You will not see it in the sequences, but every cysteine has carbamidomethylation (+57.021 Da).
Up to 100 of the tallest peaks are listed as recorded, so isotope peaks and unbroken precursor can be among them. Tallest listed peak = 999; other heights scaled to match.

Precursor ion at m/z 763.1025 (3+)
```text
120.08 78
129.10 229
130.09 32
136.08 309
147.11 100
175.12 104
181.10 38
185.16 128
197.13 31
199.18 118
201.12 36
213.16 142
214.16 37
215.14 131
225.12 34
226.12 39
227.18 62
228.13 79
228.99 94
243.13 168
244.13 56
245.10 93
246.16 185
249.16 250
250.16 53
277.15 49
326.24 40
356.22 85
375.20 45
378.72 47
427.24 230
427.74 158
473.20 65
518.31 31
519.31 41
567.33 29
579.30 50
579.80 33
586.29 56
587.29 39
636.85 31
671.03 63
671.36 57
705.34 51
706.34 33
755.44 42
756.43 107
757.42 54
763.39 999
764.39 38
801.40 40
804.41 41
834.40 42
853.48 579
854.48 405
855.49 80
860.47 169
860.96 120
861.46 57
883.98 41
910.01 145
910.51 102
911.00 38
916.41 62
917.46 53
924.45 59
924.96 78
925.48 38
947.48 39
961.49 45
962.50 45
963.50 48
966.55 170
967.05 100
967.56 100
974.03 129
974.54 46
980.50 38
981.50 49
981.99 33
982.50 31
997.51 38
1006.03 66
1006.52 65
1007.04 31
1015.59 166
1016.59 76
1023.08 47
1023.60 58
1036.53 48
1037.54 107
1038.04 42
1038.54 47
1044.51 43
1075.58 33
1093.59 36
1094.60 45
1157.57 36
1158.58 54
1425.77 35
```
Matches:
- ELILVAQHRPN[Deamidated]LFPILADAR, more likely than not, 65%
- ELILVAQ[Deamidated]HRPNLFPILADAR, less likely, 25%
- something unlisted, less likely, 10%
Same sequence; the site is what is uncertain.
Observed mass: 2286.286 Da
Peak labels (best match): 246.16 = y2, 966.55 = y17²⁺, 860.47 = y15²⁺, 243.13 = b2, 1015.59 = y9, 910.01 = y16²⁺, 215.14 = a2, 860.96 = y15²⁺ isotope, 175.12 = y1, 910.51 = y16²⁺ isotope, 967.05 = y17²⁺ isotope, 356.22 = b3, 120.08 = imm(F), 1016.59 = y9 isotope, 861.46 = y15²⁺ 2nd isotope, 757.42 = precursor-NH3³⁺, 1023.08 = y18²⁺, 755.44 = y7, 326.24 = internal-ILV, 911.00 = y16²⁺ 2nd isotope, 181.10 = y3²⁺, 225.12 = b2-H2O, 636.85 = b11²⁺

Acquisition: Recorded for this sample: organism: Metallosphaera javensis; material: whole cells; treatment: none (host monoculture). Protease used: trypsin. Fragment spectra were generated by HCD and measured on Orbitrap Exploris 480.